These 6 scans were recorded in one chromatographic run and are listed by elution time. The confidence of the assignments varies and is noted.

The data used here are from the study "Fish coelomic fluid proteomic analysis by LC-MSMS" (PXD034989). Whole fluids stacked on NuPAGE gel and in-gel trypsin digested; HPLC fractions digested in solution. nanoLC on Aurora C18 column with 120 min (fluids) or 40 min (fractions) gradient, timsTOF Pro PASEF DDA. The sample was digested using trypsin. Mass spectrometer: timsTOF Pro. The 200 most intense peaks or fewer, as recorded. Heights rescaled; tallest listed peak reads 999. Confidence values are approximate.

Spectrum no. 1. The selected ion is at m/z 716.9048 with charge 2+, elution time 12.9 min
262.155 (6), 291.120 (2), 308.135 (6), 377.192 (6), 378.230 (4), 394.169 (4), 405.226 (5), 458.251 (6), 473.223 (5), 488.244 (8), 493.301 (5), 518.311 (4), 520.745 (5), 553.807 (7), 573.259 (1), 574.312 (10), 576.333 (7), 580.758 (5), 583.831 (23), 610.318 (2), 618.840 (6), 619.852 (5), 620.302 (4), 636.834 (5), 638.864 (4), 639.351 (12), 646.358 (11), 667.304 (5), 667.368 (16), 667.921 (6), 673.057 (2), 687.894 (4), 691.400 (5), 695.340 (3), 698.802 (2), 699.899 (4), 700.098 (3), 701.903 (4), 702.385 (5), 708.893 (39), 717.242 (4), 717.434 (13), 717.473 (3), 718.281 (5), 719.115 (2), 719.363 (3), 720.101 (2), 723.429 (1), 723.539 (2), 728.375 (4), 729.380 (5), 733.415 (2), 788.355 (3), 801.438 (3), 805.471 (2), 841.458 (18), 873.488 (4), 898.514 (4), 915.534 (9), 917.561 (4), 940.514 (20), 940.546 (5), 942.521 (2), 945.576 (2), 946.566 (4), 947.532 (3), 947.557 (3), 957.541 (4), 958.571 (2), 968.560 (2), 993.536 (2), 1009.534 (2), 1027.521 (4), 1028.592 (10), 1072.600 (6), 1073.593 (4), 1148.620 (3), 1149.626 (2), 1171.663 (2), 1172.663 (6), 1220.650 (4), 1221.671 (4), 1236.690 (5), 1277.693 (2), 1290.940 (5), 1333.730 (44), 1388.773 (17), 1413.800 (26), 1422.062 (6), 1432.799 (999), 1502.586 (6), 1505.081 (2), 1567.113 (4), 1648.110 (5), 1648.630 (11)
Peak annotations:
262.155 y2
405.226 b4
458.251 b5-H2O
488.244 y4
574.312 y10-H2O(2+)
618.840 y11(2+)
667.368 y12(2+)
728.375 y6-NH3
841.458 y7-NH3
940.514 y8-NH3
945.576 b9
957.541 y8
1028.592 y9
1148.620 y10-NH3
1149.626 y10-NH3+i
1171.663 b11
1236.690 y11
1333.730 y12
1432.799 precursor
Peptide candidates: {"VPAHAVITRPESR": "low"}

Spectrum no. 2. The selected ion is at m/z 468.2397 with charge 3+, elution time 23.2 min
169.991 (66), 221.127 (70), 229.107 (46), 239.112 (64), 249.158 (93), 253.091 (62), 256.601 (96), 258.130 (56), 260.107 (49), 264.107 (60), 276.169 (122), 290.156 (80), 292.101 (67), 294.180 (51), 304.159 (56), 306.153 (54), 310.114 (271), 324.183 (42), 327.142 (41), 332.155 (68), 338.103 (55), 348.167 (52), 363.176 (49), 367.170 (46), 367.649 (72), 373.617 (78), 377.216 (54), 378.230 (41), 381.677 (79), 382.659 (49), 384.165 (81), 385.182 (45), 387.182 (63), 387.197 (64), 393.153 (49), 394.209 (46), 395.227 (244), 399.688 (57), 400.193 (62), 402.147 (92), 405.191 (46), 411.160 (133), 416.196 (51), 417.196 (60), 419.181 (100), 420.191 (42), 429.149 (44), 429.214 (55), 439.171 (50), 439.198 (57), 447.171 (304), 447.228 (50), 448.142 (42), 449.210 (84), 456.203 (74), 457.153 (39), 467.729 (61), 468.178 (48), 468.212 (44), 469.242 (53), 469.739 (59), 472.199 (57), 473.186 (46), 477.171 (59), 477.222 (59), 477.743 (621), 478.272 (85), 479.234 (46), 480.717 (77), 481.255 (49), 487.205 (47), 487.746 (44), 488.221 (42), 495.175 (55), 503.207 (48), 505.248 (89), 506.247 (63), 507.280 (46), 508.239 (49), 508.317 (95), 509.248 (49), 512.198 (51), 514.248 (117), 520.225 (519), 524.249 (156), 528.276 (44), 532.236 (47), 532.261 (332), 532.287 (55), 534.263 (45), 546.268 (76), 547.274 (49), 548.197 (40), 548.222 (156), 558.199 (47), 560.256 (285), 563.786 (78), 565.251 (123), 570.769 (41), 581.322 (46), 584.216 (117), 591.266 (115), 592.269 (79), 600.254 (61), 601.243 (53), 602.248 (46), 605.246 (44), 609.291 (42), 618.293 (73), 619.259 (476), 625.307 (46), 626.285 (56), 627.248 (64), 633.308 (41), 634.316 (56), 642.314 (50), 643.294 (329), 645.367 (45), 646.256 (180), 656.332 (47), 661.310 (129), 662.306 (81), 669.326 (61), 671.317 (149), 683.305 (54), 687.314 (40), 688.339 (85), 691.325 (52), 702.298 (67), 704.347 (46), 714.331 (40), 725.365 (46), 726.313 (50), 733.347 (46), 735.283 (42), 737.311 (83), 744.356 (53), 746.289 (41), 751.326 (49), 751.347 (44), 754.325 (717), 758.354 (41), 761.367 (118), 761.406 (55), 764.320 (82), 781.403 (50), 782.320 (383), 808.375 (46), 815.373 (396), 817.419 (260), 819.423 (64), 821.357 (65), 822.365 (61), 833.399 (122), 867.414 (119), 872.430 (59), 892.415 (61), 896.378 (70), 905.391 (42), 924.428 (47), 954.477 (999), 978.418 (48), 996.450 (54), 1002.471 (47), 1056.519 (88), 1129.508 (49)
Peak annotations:
249.158 a2
276.169 y2-H2O
294.180 y2
310.114 int HGD
367.170 int ATHG
377.216 y3-H2O
395.227 y3
411.160 int THGD
439.198 b8-H2O(2+)
447.171 int HGDH
477.743 y8(2+)
508.317 y4
546.268 b10-H2O(2+)
563.786 y10(2+)
625.307 b6-H2O
645.367 y5
817.419 y7
954.477 y8
Peptide candidates: {"LYATHGDHITFK": "very high"}
Chemical formula: C65H95N17O18
Explained intensity: 23%
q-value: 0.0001
Order not fixed by the main ion series: L1-Y2, A3-T4, G6-D7, F11-K12

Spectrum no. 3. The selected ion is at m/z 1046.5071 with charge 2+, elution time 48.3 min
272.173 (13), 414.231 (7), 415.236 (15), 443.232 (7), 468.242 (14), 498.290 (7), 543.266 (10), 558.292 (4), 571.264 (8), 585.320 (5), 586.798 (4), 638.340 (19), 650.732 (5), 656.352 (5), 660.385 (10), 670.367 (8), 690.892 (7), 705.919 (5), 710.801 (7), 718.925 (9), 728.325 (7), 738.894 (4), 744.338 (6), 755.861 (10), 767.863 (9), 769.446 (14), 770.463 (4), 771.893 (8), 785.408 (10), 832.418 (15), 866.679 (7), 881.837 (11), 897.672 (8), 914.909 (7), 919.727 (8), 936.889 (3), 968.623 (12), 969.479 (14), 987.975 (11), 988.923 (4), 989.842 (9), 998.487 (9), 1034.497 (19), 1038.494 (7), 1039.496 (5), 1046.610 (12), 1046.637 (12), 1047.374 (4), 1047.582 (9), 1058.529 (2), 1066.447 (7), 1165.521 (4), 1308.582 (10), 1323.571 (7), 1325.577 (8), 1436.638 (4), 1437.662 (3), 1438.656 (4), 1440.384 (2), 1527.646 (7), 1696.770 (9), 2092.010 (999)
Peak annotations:
272.173 y2
638.340 b7-H2O
656.352 b7
769.446 b8
832.418 y7
987.975 y18-H2O(2+)
1034.497 y9
1058.529 b10
1323.571 y11
1436.638 y12
2092.010 precursor
Peptide candidates: {"VGDAVTLIC[+57.0215]ETTC[+57.0215]SQGKPR": "low"}

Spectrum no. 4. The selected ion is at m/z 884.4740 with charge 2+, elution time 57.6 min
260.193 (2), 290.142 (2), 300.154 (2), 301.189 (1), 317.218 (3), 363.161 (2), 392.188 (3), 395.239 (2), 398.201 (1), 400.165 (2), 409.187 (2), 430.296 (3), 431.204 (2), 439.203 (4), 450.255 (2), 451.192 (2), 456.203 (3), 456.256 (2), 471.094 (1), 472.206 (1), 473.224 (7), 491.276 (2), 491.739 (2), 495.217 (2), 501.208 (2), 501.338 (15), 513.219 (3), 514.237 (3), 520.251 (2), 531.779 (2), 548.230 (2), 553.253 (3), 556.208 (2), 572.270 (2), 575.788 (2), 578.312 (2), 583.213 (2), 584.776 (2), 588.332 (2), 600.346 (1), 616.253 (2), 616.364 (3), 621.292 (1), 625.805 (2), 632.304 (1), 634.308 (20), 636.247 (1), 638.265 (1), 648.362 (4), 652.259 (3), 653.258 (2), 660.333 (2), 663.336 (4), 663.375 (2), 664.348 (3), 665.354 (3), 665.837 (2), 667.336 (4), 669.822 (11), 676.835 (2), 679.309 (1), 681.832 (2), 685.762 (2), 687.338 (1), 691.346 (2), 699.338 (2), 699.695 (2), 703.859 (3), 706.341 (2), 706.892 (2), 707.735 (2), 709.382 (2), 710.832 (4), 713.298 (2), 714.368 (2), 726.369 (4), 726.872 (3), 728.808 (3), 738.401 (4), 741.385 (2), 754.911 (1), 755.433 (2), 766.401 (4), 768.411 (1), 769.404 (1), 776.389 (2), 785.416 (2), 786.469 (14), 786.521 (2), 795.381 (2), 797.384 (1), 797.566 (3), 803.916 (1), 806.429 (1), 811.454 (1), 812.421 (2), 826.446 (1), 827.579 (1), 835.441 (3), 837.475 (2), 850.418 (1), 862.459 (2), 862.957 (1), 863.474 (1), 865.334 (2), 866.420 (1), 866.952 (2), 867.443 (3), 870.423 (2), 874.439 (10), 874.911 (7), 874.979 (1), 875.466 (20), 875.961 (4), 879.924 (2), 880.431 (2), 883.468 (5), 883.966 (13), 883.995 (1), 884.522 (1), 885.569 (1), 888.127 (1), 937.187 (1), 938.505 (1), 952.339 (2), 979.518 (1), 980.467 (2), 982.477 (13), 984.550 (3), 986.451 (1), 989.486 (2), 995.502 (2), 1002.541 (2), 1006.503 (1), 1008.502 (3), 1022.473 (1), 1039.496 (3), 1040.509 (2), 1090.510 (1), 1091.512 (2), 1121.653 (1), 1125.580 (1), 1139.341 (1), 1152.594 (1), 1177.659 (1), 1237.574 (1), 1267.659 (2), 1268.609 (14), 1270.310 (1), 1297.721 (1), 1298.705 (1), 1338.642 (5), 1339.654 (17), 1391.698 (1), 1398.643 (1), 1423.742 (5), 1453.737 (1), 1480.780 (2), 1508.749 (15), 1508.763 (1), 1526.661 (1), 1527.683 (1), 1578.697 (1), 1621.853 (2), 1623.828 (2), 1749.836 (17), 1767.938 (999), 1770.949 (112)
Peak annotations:
260.193 y2
317.218 y3
456.203 b4-NH3
473.224 b4
491.739 b9(2+)
501.338 y5
520.251 b10(2+)
553.253 b5-NH3
616.364 y6
634.308 b12(2+)
648.362 y13(2+)
667.336 b6
669.822 b13(2+)
726.369 b14(2+)
726.872 b14(2+)+i
738.401 a7
766.401 b7
786.469 y8
850.418 b8-NH3
867.443 b8
875.466 precursor-H2O(2+)
875.961 precursor-H2O(2+)+i
982.477 b9
1002.541 y10
1022.473 b10-NH3
1039.496 b10
1338.642 b13
1508.749 b15
1767.938 precursor
Peptide candidates: {"VC[+57.0215]GRPPVTDGIDALGLK": "high"}
Chemical formula: C76H130N22O24S
Explained intensity: 73%
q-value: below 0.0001
Order not fixed by the main ion series: V1-R4, L16-K17

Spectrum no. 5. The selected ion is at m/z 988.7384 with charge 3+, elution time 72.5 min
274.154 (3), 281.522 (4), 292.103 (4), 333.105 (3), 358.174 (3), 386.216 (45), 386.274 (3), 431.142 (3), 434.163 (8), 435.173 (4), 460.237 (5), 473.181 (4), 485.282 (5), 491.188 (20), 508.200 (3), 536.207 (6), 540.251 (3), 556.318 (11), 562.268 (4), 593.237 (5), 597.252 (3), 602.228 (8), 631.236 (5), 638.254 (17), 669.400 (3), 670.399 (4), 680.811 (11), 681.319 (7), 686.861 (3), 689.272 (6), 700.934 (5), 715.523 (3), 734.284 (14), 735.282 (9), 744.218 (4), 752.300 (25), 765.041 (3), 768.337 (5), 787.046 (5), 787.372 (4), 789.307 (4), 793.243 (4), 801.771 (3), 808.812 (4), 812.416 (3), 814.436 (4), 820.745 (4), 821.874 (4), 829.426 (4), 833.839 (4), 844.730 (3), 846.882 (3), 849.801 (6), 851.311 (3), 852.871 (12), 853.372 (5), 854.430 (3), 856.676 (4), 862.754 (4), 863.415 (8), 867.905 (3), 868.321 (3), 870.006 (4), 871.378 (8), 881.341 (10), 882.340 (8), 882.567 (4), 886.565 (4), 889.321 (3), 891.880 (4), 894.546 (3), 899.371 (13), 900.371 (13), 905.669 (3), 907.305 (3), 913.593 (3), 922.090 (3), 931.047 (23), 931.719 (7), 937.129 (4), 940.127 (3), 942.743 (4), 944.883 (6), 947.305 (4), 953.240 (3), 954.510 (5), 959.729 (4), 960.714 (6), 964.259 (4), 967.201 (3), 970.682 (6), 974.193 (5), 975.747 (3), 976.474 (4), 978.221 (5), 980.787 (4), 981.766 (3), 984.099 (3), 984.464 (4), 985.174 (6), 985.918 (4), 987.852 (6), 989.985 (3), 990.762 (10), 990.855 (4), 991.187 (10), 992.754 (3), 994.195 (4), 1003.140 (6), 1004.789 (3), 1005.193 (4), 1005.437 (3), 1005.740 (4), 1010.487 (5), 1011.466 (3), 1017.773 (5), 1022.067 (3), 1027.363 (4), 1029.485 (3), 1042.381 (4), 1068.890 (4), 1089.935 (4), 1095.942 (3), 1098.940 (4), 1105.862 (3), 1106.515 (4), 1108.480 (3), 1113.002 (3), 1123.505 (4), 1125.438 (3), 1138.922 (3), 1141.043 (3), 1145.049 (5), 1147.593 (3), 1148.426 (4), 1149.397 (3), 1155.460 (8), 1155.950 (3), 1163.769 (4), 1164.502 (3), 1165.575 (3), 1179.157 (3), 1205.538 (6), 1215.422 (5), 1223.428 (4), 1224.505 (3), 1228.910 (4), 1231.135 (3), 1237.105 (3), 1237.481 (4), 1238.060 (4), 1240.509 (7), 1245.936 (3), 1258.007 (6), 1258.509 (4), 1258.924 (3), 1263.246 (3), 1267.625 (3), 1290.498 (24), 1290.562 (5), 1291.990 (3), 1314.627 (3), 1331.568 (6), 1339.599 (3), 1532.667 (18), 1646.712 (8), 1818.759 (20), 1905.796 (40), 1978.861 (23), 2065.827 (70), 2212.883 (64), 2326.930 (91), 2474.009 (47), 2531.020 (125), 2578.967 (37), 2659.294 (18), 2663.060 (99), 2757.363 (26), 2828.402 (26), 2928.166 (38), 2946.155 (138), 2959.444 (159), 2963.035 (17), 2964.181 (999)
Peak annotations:
386.216 y4
434.163 b4
473.181 b5-H2O
485.282 y5
491.188 b5
556.318 y6
638.254 b6
669.400 y7
680.811 y12(2+)
734.284 b7-H2O
735.282 b7-H2O+i
752.300 b7
812.416 y8-NH3
829.426 y8
871.378 a8
881.341 b8-H2O
882.340 b8-H2O+i
899.371 b8
900.371 b8+i
944.883 y18-NH3(2+)
1042.381 b9-NH3
1155.460 y21-NH3(2+)
1237.481 y22(2+)
1532.667 y14
1646.712 y15
1818.759 y17
1905.796 y18
2065.827 y19
2212.883 y20
2326.930 y21
2474.009 y22
2531.020 y23
2578.967 b23
2964.181 precursor
Peptide candidates: {"SSQMGFNFC[+57.0215]SDGNGDC[+57.0215]SHFC[+57.0215]LAVPGGR": "high"}
Chemical formula: C121H178N38O42S4
Explained intensity: 60%
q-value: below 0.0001
Order not fixed by the main ion series: S1-M4, D11-G12, G14-D15, C16-F19, P24-R27

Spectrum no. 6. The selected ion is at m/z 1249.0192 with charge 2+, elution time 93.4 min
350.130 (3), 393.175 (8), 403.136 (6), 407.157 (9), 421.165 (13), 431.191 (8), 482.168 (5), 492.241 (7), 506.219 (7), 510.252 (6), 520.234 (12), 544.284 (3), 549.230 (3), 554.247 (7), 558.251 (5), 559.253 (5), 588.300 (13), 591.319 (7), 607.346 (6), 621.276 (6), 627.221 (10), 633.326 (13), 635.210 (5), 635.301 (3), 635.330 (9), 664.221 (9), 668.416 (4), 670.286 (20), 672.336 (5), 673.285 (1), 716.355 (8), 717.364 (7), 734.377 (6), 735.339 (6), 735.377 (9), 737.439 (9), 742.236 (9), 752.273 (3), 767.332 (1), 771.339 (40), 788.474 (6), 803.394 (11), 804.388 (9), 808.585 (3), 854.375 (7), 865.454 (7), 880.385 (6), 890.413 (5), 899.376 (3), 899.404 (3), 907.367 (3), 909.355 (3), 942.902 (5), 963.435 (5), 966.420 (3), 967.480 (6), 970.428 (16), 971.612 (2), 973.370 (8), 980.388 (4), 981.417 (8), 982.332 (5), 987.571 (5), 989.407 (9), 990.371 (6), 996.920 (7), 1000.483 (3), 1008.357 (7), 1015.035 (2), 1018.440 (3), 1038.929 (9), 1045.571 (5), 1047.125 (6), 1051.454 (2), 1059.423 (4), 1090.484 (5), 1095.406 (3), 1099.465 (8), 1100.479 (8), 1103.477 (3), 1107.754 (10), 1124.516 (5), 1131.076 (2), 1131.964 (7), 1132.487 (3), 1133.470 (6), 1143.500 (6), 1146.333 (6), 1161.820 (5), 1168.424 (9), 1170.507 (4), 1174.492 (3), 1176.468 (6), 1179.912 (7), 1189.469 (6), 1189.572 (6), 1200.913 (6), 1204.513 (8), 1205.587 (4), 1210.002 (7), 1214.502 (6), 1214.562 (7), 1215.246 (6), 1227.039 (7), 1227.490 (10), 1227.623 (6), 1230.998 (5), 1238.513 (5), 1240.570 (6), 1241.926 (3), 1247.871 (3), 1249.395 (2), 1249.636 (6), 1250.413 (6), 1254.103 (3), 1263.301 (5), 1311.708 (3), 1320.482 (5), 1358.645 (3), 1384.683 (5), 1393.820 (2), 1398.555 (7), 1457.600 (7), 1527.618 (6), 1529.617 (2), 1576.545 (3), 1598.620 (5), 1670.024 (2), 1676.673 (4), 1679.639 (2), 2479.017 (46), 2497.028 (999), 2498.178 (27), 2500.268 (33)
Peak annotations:
393.175 a4
421.165 b4
492.241 y4-H2O
510.252 y4
520.234 b5
633.326 b6
670.286 y5
716.355 b7-H2O
717.364 b7-H2O+i
734.377 b7
771.339 y6
803.394 b8-H2O
899.404 y7
963.435 b9-H2O
970.428 y8
980.388 y17-H2O(2+)
981.417 b9
989.407 y17(2+)
1038.929 y18(2+)
1099.465 y9
1103.477 y19(2+)
1131.964 y20(2+)
1170.507 y10
1204.513 y21-H2O(2+)
1398.555 b13
1527.618 b14
1598.620 b15
2497.028 precursor
Peptide candidates: {"AYGEVLTSC[+57.0215]C[+57.0215]GEAEAQTC[+57.0215]FDTK": "high"}
Chemical formula: C102H157N27O40S3
Explained intensity: 66%
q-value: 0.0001
Order not fixed by the main ion series: A1-Y2, S8-C9, C10-E12, F19-K22